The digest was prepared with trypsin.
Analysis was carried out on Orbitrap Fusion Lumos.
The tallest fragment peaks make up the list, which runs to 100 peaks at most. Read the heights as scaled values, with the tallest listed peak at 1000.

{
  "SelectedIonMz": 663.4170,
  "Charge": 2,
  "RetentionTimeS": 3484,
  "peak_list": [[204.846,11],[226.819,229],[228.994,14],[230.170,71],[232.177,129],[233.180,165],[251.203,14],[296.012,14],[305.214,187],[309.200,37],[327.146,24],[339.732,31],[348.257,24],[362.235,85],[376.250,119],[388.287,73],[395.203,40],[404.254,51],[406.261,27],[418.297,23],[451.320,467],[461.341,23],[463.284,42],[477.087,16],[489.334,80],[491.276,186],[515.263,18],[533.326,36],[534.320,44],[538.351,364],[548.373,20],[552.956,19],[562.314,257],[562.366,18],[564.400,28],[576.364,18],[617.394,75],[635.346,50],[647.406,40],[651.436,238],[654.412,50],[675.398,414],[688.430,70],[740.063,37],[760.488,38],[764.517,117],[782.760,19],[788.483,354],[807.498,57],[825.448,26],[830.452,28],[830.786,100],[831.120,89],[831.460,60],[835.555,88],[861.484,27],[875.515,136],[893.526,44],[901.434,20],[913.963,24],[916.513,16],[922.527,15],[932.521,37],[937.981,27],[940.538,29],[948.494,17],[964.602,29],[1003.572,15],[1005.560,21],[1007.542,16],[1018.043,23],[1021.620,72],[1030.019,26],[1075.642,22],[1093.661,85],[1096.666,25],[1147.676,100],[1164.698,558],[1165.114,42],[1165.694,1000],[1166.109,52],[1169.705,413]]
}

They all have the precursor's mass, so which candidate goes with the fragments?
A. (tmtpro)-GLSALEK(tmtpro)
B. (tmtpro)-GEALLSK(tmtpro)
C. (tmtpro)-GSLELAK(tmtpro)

Chosen: B ((tmtpro)-GEALLSK(tmtpro)). b and y ions that find a matching peak: 4 for A, 12 for B and 4 for C.

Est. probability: 99%
Identified fragments: intact tag at 305.214, b1+ at 362.235, y1+ at 451.320, a2+ at 463.284, b2+ at 491.276, a3+ at 534.320, y2+ at 538.351, b3+ at 562.314, a4+ at 647.406, y3+ at 651.436, parent-H2O++ at 654.412, b4+ at 675.398, a5+ at 760.488, y4+ at 764.517, b5+ at 788.483, y5+ at 835.555, b6+ at 875.515, y6+ at 964.602
Probably mixed in: (tmtpro)-ALQAMEANK(tmtpro)YDEARK(tmtpro) (4+, m/z 663.38): b2+ at 489.334, b3+ at 617.394, b4+ at 688.430, y4+ at 807.498, y5+ at 922.527